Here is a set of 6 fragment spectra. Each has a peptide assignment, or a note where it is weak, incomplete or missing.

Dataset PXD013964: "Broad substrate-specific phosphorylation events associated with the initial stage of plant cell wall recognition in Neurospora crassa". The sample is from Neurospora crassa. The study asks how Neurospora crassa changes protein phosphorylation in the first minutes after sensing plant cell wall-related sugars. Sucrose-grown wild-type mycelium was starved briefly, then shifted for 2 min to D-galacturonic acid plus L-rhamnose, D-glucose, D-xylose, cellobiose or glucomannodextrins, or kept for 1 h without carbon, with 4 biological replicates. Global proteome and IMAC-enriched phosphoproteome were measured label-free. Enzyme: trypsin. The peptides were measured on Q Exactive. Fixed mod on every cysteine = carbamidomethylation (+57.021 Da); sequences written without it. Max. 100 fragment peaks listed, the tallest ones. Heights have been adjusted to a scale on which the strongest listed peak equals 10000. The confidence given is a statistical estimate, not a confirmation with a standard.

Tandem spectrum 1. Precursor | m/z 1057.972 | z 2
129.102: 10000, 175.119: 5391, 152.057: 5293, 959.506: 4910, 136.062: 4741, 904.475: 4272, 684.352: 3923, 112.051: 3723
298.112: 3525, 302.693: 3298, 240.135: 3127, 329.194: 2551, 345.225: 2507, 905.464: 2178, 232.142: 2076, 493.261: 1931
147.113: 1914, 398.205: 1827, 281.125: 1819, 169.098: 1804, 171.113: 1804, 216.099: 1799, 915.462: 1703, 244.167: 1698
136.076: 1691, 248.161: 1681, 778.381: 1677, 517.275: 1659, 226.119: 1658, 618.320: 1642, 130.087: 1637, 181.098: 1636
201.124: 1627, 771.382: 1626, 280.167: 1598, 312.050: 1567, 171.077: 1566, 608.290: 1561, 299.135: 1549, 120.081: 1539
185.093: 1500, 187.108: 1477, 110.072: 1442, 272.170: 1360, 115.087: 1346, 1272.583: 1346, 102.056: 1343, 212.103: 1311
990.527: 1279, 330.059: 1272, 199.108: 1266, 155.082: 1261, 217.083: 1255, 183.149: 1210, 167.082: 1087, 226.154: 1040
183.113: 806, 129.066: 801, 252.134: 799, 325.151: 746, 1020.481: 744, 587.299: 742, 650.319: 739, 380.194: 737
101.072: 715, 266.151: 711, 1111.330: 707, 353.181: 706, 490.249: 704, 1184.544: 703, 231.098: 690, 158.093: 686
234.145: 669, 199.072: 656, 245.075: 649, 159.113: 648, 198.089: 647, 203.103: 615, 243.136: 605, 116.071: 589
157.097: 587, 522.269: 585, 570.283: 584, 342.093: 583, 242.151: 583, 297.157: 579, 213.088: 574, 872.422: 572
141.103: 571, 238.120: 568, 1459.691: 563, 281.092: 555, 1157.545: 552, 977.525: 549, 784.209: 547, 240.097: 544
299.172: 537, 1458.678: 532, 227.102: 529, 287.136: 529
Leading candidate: AGSTVAASVDS(ph)ENNLTGDLGR selected as M+1 (0.85); or AGSTVAAS(ph)VDSENNLTGDLGR selected as M+1 (0.10)
From protein: tRNA-specific adenosine deaminase (NCU01888, V5IQN6) | Position in protein: 188-208
Assignments, taking the likeliest candidate: y1 175.119; y9 959.506; y3 345.225; y2 232.142; b5-18 398.205; b3 216.099; y5 517.275; y6 618.320; b4-18 299.135; y12-98 1272.583; imm(E) 102.056; b2 129.066; a2 101.072; y1-17 158.093; b3-18 198.089; y14-98 M+1 1459.691; y11-98 1157.545; y14-98 1458.678

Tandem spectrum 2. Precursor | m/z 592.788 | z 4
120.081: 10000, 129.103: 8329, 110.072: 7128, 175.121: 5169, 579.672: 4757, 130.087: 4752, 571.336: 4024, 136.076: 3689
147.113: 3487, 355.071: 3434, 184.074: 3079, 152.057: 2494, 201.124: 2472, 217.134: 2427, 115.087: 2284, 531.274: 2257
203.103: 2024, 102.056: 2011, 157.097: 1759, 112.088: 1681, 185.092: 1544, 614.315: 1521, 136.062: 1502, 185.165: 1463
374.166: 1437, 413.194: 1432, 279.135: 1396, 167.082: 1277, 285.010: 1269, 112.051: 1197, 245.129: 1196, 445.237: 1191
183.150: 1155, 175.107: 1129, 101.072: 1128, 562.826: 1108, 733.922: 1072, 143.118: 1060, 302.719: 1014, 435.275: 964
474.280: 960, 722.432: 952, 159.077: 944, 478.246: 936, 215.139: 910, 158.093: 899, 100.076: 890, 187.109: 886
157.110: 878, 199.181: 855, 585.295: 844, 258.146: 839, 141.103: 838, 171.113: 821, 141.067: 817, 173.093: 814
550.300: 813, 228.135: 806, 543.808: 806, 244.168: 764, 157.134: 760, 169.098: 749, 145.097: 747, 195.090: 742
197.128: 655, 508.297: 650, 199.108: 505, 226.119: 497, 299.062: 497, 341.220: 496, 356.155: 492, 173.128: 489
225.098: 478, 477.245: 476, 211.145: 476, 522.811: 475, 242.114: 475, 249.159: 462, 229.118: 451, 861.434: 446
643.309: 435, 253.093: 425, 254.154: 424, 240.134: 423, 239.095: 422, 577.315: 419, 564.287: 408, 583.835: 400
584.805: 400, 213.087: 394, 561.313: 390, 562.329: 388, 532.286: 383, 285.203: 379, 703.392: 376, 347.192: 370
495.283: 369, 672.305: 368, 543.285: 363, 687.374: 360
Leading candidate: TTGNPFETTLIGHSAKT(ph)PSAEK selected as M+1 (0.40); or TTGNPFETT(ph)LIGHSAKTPSAEK selected as M+1 (0.05); or TTGNPFET(ph)TLIGHSAKTPSAEK selected as M+1 (0.05)
Assignments, taking the likeliest candidate: imm(F) 120.081; y1-18 129.103; imm(H) 110.072; y1-17 130.087; y1 147.113; y5 531.274; b2 203.103; imm(E) 102.056; b2-18 185.092; y6-98 614.315; b4 374.166; a2 175.107; y2-18 258.146; b4-18 356.155; b3-18 242.114; y3 347.192

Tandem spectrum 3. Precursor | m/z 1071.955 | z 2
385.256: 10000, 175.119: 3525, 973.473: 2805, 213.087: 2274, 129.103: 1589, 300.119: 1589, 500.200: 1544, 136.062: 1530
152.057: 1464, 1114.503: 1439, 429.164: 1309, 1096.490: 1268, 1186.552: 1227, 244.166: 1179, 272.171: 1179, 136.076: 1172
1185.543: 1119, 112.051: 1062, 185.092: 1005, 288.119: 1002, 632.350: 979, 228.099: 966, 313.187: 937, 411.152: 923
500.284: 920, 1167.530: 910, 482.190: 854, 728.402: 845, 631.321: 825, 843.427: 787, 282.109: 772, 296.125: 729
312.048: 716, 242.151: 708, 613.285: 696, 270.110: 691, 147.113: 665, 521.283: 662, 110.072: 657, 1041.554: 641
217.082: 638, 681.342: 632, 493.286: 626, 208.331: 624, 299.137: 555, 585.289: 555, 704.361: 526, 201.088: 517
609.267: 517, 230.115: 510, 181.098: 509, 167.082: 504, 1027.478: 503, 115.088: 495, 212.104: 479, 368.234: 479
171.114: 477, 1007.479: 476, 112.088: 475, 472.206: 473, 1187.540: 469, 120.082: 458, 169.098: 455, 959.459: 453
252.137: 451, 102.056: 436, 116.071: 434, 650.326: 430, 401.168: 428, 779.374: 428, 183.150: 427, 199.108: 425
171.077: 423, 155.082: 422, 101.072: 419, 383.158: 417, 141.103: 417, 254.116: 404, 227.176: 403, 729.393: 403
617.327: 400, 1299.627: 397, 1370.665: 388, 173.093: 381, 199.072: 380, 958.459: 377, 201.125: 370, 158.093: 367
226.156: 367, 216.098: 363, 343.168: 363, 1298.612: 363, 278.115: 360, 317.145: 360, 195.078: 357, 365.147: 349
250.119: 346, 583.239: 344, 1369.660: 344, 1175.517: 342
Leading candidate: GSTPDSEALASS(ph)DDEVDPLR selected as M+2 (0.55); or GSTPDSEALAS(ph)SDDEVDPLR selected as M+2 (0.15)
Assignments, taking the likeliest candidate: y3 385.256; y1 175.119; internal PDS 300.119; internal PDSEA 500.200; y10-98 1114.503; internal PDSE 429.164; y11-98 M+1 1186.552; y11-98 1185.543; internal SEA 288.119; b3-18 228.099; y4 500.284; y6 728.402; y7 843.427; internal PDS-18 282.109; internal PDSEAL 613.285; internal SEA-18 270.110; y9-98 1027.478; y3-17 368.234; imm(R-17) 112.088; y8 M+1 959.459; imm(E) 102.056; internal STPD 401.168; y13-98 M+1 1370.665; y8 958.459; y1-17 158.093; b4 343.168; y12-98 1298.612; y13-98 1369.660

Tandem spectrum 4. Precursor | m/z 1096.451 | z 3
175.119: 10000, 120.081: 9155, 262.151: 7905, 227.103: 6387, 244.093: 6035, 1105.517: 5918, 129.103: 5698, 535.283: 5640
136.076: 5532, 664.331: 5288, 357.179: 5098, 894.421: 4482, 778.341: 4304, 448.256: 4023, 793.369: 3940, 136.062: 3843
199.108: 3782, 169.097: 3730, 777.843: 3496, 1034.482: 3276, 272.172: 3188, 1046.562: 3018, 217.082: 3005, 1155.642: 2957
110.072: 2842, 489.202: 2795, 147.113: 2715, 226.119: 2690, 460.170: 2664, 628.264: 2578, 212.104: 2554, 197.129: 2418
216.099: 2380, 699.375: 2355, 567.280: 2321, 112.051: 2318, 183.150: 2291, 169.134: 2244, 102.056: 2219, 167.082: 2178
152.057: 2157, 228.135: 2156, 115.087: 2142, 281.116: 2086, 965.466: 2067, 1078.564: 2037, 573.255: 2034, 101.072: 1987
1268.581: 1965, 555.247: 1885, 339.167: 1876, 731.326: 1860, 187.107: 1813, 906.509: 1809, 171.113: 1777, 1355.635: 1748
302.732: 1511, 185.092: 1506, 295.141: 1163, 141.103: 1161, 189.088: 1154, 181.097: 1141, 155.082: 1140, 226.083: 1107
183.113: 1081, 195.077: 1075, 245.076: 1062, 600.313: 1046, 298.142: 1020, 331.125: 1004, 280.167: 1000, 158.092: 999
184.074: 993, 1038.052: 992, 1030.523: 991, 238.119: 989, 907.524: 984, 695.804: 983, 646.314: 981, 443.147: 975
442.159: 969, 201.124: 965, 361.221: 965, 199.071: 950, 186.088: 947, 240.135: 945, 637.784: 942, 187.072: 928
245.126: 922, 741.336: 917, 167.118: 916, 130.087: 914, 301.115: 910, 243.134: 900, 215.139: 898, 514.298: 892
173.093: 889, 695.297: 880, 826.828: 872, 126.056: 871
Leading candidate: SENELMSVLNGADEDNNSYAS(ph)ATEESSVSR selected as M+2 (0.99)
From protein: Dim2-associated protein 1 (dap-1, V5IMT0) | Position in protein: 134-163
Assignments: y1 175.119; y2 262.151; internal GAD 244.093; y11-98 1105.517; y5 535.283; imm(Y) 136.076; y6 664.331; internal NEL 357.179; y8 894.421; y4 448.256; y7 793.369; y10-98 1034.482; b2 217.082; b4 460.170; imm(E) 102.056; y9 965.466; b5 573.255; y12-98 1268.581; b5-18 555.247; internal NEL-18 339.167; a2 189.088; b3 331.125; y1-17 158.092; y6-18 646.314; b4-17 443.147; b4-18 442.159; y3 361.221; b2-18 199.071; y2-17 245.126

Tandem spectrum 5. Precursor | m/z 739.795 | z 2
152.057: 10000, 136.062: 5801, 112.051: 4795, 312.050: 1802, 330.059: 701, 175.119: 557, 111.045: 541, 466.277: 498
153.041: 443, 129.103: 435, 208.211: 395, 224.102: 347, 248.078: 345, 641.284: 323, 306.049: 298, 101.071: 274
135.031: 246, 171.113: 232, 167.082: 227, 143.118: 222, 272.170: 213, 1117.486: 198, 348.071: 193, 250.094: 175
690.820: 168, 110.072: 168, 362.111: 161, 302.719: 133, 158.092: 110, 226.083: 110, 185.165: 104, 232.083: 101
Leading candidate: none found

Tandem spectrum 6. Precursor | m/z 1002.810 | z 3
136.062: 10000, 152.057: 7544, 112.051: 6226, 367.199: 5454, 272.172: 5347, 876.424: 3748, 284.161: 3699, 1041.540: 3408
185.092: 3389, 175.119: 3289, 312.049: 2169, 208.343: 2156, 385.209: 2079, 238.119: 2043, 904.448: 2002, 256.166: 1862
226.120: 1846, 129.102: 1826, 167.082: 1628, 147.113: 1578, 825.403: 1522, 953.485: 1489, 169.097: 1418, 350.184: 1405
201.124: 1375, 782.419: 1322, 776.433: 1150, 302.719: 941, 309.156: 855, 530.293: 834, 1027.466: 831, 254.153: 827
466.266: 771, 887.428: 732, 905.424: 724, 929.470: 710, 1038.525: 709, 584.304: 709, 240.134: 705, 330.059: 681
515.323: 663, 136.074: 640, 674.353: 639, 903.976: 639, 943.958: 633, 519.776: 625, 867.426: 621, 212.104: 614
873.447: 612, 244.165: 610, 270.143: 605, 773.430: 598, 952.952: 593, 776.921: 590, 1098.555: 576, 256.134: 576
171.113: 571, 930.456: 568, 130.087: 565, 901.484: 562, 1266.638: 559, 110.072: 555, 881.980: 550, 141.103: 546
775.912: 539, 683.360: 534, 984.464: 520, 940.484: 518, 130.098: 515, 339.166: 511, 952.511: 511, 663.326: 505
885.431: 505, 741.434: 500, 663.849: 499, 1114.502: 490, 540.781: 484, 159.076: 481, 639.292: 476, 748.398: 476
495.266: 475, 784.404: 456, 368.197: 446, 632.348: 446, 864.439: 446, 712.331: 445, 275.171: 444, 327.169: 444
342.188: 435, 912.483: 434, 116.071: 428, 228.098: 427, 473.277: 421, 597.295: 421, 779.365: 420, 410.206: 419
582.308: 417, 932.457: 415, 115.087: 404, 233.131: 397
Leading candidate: RGQQAAAVSAS(ph)ASASGSATPQPAAQGSGPTGAK selected as M+1 (0.45); or RGQQAAAVSASAS(ph)ASGSATPQPAAQGSGPTGAK selected as M+1 (0.15); or RGQQAAAVSASASASGSAT(ph)PQPAAQGSGPTGAK selected as M+1 (0.10); or RGQQAAAVS(ph)ASASASGSATPQPAAQGSGPTGAK selected as M+1 (0.10)
Assignments, taking the likeliest candidate: y12 1041.540; y1-18 129.102; y1 147.113; y2-17 201.124; b8 782.419; y6 530.293; y21-18^2+ 905.424; b13-98^2+ 584.304; y8 674.353; y10 873.447; y1-17 130.087; y14 1266.638; b7 683.360; y23-98^2+ 984.464; b10 940.484; b15-98^2+ 663.326; b12-98^2+ 540.781; y9-18 784.404; b15^2+ 712.331; y3 275.171; b3 342.188; y5 473.277